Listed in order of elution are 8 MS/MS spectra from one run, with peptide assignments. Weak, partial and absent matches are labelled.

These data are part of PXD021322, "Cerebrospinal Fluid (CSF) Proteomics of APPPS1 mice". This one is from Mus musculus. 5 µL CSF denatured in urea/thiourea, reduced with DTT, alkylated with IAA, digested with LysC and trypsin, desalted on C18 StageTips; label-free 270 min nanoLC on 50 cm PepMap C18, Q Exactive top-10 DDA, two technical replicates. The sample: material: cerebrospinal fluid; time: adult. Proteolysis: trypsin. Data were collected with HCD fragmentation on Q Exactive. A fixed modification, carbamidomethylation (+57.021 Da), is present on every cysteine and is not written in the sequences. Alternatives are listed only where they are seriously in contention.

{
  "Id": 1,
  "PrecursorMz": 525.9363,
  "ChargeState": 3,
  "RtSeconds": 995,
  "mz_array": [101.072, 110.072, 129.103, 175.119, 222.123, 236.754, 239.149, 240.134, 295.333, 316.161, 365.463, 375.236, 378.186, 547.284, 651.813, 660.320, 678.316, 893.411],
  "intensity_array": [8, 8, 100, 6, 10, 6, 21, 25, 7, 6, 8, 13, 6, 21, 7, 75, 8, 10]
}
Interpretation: KQPGSGKNTMGDLSR (90%)
Modified residues: none | Elemental formula: C63H110N22O23S | From protein: Neuronal pentraxin-1 (Nptx1, Q62443) | Location: 109-123 | Precursor neutral mass: 1574.787 Da | Residues whose order the peaks leave open: K1-Q2, P3-K7, N8-T9, G11-D12, L13-S14
Assigned peaks: {"175.119": "y1", "375.236": "y3", "547.284": "y5", "678.316": "y6", "893.411": "y8", "660.320": "y13 2+", "651.813": "y13-NH3 2+", "239.149": "b2-H2O", "240.134": "b2-NH3", "101.072": "immonium Q"}

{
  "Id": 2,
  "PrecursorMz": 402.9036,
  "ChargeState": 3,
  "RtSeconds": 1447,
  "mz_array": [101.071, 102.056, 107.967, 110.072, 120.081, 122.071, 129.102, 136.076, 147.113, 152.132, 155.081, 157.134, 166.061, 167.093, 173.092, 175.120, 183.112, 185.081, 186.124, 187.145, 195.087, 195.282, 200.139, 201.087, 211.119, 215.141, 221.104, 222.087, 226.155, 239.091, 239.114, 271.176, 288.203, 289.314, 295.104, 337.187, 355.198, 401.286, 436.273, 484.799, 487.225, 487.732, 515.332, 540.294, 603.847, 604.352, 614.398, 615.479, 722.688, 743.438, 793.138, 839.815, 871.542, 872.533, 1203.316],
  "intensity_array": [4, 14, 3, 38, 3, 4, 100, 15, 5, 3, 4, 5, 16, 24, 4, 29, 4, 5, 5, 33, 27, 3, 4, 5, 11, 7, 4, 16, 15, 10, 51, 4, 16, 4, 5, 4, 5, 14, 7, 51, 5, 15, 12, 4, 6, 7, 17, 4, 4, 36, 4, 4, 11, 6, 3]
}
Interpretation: THPKEVNILR (99%)
Modified residues: none | Elemental formula: C53H91N17O15 | From protein: Neural cell adhesion molecule L1-like protein (Chl1, P70232) | Location: 860-869 | Precursor neutral mass: 1205.689 Da | Residues whose order the peaks leave open: T1-H2
Assigned peaks: {"175.120": "y1", "288.203": "y2", "401.286": "y3", "515.332": "y4", "614.398": "y5", "743.438": "y6", "871.542": "y7", "436.273": "y7 2+", "484.799": "y8 2+", "239.114": "b2", "271.176": "y2-NH3", "221.104": "b2-H2O", "211.119": "a2", "226.155": "int(PK)", "337.187": "int(PKE-H2O)", "355.198": "int(PKE)", "102.056": "immonium E", "110.072": "immonium H"}

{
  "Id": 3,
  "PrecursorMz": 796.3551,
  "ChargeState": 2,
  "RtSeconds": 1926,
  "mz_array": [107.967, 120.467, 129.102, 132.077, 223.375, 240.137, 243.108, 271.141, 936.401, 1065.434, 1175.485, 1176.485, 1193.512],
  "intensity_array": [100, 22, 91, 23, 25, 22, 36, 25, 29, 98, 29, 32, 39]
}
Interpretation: GVNQQEEDTNGCLK (90%)
Modified residues: only the fixed ones | Elemental formula: C62H102N20O27S | From protein: Alpha-2-macroglobulin-P (A2m, Q6GQT1) | Location: 639-652 | Precursor neutral mass: 1590.696 Da | Residues whose order the peaks leave open: G1-N3, E7-K14
Assigned peaks: {"936.401": "y8", "1065.434": "y9", "1193.512": "y10", "271.141": "b3", "1175.485": "y10-H2O", "1176.485": "y10-NH3", "129.102": "a2", "243.108": "int(NQ)"}

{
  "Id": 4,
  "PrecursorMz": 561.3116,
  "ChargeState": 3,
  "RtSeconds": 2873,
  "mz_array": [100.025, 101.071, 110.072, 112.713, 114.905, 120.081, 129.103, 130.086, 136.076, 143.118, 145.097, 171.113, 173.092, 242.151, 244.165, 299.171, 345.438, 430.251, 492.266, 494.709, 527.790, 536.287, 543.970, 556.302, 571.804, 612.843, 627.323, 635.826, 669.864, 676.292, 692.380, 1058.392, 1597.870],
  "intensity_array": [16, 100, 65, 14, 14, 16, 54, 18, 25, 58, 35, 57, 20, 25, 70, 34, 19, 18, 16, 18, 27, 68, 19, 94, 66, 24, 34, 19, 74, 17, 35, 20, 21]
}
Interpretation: GLQLQAPDQPRPHPK (99%)
Modified residues: none | Elemental formula: C74H120N24O21 | From protein: Carbohydrate sulfotransferase 8 (Chst8, Q8BQ86) | Location: 78-92 | Precursor neutral mass: 1680.913 Da | Residues whose order the peaks leave open: G1-L2, P7-D8, Q9-H13, P14-K15
Assigned peaks: {"244.165": "y2", "430.251": "y7 2+", "536.287": "y9 2+", "571.804": "y10 2+", "635.826": "y11 2+", "692.380": "y12 2+", "171.113": "b2", "299.171": "b3", "129.103": "y1-H2O", "130.086": "y1-NH3", "627.323": "y11-NH3 2+", "143.118": "a2", "242.151": "int(LQ)", "101.071": "immonium Q", "110.072": "immonium H"}

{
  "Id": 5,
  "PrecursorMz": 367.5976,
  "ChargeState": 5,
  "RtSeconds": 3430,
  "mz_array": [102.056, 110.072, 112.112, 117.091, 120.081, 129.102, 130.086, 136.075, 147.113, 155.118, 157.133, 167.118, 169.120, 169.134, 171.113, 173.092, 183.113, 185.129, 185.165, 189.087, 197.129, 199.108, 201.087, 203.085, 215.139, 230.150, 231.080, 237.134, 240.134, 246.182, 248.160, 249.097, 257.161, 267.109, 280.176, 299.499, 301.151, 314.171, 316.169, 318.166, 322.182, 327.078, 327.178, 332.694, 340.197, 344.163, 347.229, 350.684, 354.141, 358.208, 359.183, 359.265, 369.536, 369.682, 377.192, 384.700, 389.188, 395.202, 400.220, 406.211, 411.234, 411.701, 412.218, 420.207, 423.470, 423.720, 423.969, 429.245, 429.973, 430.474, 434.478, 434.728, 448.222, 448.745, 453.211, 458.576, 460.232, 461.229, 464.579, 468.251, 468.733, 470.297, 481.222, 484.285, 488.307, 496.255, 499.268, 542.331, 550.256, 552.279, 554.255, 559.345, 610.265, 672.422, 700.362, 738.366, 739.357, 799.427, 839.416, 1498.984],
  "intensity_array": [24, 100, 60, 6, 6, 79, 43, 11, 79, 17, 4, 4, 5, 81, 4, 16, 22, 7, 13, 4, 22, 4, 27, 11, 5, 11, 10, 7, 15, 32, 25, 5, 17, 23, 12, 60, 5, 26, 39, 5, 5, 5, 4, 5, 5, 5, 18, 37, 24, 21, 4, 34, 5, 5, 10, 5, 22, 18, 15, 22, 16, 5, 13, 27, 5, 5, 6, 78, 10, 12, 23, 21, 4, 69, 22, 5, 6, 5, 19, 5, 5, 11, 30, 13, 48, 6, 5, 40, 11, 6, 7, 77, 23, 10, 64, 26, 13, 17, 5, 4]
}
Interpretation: VHPM(ox)TRTPALSPTQPGK (65%)
Precursor neutral mass: 1832.952 Da
Assigned peaks: {"147.113": "y1", "429.245": "y4", "314.171": "y6 2+", "799.427": "y15 2+", "237.134": "b2", "481.222": "b4", "738.366": "b6", "839.416": "b7", "420.207": "b7 2+", "468.733": "b8 2+", "129.102": "y1-H2O", "130.086": "y1-NH3", "411.234": "y4-H2O", "412.218": "y4-NH3", "411.701": "b7-NH3 2+", "460.232": "b8-NH3 2+", "552.279": "b10-NH3 2+", "110.072": "immonium H"}

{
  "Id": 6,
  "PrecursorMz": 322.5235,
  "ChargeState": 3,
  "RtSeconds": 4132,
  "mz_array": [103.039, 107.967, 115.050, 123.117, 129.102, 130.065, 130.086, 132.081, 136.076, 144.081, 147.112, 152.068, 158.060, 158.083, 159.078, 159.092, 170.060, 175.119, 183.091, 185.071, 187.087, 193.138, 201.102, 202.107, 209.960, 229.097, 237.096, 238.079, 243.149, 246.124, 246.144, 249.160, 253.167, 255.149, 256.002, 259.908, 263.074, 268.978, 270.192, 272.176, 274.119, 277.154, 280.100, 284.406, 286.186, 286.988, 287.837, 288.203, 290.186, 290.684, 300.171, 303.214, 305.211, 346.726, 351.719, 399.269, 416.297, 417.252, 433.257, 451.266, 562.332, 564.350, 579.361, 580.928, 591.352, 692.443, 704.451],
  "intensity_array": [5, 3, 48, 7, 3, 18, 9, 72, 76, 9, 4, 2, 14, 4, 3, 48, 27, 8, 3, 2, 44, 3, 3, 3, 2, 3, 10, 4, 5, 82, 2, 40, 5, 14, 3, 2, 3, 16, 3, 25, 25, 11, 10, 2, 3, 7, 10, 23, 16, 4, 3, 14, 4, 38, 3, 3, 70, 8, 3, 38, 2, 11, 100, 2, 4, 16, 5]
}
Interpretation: SWLYLRK (98%)
Modified residues: none | Elemental formula: C47H72N12O10 | From protein: Platelet-activating factor acetylhydrolase (Pla2g7, Q60963) | Location: 201-207 | Precursor neutral mass: 964.549 Da | Residues whose order the peaks leave open: S1-W2
Assigned peaks: {"147.112": "y1", "303.214": "y2", "416.297": "y3", "579.361": "y4", "290.186": "y4 2+", "692.443": "y5", "346.726": "y5 2+", "274.119": "b2", "129.102": "y1-H2O", "130.086": "y1-NH3", "286.186": "y2-NH3", "399.269": "y3-NH3", "562.332": "y4-NH3", "246.124": "a2", "249.160": "int(LY-CO)", "270.192": "int(LR)", "272.176": "int(WL-CO)", "277.154": "int(LY)", "300.171": "int(WL)", "433.257": "int(YLR)", "136.076": "immonium Y", "159.092": "immonium W"}

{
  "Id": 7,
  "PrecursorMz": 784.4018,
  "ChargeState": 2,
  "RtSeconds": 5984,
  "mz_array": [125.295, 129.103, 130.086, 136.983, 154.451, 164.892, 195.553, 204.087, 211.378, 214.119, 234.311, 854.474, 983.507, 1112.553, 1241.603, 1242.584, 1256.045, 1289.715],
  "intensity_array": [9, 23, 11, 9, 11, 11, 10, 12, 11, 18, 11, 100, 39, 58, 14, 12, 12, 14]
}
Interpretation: VGGLEEEPESVGPLR (90%)
Modified residues: none | Elemental formula: C67H110N18O25 | Precursor neutral mass: 1566.789 Da | Residues whose order the peaks leave open: V1-G3, P8-R15
Assigned peaks: {"854.474": "y8", "983.507": "y9", "1112.553": "y10", "1241.603": "y11", "214.119": "b3", "129.103": "a2"}

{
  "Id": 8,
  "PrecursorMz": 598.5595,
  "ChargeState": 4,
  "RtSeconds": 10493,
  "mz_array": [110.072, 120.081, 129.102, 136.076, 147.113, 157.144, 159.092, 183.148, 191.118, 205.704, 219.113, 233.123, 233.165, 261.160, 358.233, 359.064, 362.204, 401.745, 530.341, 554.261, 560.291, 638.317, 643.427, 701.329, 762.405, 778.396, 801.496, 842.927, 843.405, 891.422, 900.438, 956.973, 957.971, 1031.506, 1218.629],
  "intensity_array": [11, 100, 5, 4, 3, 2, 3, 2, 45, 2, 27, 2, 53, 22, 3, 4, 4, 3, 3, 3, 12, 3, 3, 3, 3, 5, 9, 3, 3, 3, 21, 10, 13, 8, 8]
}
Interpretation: AFIFIDESHITHAFTWLSQK (90%)
Modified residues: none | Elemental formula: C114H163N27O30 | From protein: Murinoglobulin-1 (Mug1, P28665) | Location: 1056-1075 | Precursor neutral mass: 2390.209 Da | Residues whose order the peaks leave open: A1-F2, I3-F4, S8-I10, T11-F14, T15-L17, S18-Q19
Assigned peaks: {"147.113": "y1", "362.204": "y3", "762.405": "y6", "1218.629": "y10", "778.396": "y13 2+", "842.927": "y14 2+", "900.438": "y15 2+", "956.973": "y16 2+", "638.317": "y16 3+", "219.113": "b2", "129.102": "y1-H2O", "891.422": "y15-H2O 2+", "191.118": "a2", "233.165": "int(FI-CO)", "261.160": "int(FI)", "110.072": "immonium H", "120.081": "immonium F", "159.092": "immonium W"}